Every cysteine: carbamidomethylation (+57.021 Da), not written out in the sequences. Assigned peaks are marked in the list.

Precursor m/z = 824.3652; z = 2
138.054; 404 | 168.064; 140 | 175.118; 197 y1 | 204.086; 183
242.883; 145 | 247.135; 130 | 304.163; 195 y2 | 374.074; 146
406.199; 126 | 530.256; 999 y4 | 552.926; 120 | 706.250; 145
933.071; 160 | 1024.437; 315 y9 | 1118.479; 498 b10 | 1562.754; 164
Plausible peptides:
1. VSYHHGNHADPEER (high)
Explained intensity: 54% | Bonds covered: 4 of 13 | From protein: Peroxisomal sarcosine oxidase (PIPOX, Q9P0Z9) | Protein's organism: Homo sapiens | Measured neutral mass: 1646.716 Da

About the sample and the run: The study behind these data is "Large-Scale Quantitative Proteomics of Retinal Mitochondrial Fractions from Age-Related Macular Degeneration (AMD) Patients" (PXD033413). Source species: Homo sapiens. Conditions of this sample: material: retinal pigment epithelium, organelle-enriched fraction; clinical group: no AMD (Minnesota Grading System stage 1). The digest was prepared with trypsin. The instrument used was Orbitrap Fusion Lumos.